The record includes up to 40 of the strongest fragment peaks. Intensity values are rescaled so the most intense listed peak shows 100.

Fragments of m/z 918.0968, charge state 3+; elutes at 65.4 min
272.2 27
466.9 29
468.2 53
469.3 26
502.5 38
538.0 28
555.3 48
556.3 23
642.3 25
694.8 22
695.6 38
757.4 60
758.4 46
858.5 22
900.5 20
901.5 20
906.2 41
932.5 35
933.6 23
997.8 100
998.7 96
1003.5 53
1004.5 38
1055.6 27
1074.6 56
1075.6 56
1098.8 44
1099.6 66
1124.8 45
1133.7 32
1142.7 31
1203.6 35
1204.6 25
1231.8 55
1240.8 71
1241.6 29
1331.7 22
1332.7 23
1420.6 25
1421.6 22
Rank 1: [+304.2071]-NLEEAAAAEQGGGC[+47.9847]DQVDSSPVPR
Match confidence: 0.35
Fragment ions: y2 (272.2) | b6²⁺ (466.9) | y4 (468.2) | b8²⁺ (538.0) | y5 (555.3) | y5 iso1 (556.3) | y6 (642.3) | b11²⁺ (694.8) | y7 (757.4) | b6 (932.5) | b6 iso1 (933.6) | b7 (1003.5) | b7 iso1 (1004.5) | b8 (1074.6) | y10 or b19²⁺ (1099.6) | b9 (1203.6) | b9 iso1 (1204.6) | b22²⁺ (1240.8) | b10 (1331.7) | b10 iso1 (1332.7)

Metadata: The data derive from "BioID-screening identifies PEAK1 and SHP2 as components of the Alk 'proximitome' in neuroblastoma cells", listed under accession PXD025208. Source species: Homo sapiens. Sample conditions: strain: neuroblastoma cell line expressing inducible ALK-BirA*; material: cells; extract: streptavidin pull-down of biotinylated proteins. The digestion used trypsin. Mass spectrometer: Orbitrap Fusion Lumos. Fragmentation method: CID. Low-resolution MS/MS; allow 0.5 m/z on fragment masses.